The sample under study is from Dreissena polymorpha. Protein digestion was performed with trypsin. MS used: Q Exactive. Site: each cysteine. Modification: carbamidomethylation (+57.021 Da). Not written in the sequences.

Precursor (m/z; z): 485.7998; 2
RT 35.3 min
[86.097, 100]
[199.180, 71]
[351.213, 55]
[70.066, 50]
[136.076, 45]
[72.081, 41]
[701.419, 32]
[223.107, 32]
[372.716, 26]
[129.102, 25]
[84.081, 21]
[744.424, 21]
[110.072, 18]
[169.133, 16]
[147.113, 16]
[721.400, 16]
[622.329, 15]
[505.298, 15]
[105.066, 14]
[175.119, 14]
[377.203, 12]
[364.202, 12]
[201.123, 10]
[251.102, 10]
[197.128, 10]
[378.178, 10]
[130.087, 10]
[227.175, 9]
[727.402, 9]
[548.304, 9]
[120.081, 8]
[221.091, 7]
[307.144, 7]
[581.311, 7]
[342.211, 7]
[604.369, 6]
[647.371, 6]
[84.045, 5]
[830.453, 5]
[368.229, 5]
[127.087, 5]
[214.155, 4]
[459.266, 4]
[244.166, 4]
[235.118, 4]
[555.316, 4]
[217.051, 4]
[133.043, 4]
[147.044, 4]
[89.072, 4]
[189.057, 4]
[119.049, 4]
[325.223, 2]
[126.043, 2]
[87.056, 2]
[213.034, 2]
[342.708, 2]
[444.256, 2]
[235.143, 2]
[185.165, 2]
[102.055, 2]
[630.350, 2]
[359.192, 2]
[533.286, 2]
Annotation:
y1	147.113
y3	377.203
y4	548.304
y5	647.371
y6	744.424
y6 2+	372.716
b2	227.175
y1-H2O	129.102
y1-NH3	130.087
y3-H2O	359.192
y5-NH3	630.350
y6-NH3	727.402
y6-NH3 2+	364.202
a2	199.180
PV-CO internal	169.133
PV internal	197.128
PVK[+43.0058] internal	368.229
imm P	70.066
imm V	72.081
imm E-H2O	84.045
imm K-NH3	84.081
imm L/I	86.097
imm E	102.055
Hits:
1. LIPVK[+43.0058]TEK 0.90
Modifications: carbamylation on K5; Precursor mass error: -0.9 ppm; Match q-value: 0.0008; Observed mass: 969.585 Da